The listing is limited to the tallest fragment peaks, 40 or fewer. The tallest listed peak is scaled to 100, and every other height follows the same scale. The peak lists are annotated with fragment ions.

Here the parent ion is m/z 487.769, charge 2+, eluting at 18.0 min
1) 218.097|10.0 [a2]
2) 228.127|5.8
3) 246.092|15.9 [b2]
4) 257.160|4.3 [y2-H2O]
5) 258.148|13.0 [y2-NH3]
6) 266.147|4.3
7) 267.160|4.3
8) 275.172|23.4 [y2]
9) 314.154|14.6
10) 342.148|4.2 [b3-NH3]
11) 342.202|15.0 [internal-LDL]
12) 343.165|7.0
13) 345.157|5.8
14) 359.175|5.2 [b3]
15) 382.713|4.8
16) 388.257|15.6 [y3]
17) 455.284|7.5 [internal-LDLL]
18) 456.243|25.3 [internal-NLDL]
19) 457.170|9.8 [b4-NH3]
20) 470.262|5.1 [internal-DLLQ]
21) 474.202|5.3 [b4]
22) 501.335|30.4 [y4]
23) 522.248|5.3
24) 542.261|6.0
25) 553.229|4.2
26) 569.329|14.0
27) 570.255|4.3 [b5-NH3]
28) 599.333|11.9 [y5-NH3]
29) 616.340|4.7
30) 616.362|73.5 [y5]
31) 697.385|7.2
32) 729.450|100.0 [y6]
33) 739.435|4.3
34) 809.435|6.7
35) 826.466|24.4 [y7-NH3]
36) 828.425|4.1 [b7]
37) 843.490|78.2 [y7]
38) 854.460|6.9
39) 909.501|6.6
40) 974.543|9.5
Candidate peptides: {"MNLDLLQK": "secure, 99%"}
PTMs: none
Monoisotopic mass: 973.5267 Da
Matched intensity: 80%
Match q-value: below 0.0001
Neutral mass: 973.523 Da
Residues the ladder does not order: none

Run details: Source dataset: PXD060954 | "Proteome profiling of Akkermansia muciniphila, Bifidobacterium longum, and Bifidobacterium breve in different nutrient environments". Organism: Akkermansia muciniphila ATCC BAA-835. Sample conditions: strain: ATCC BAA-835; treatment: monoculture; medium: BHI base medium; material: cell pellet; time: 24 h. Protease used: trypsin. Mass spectrometer: timsTOF Pro.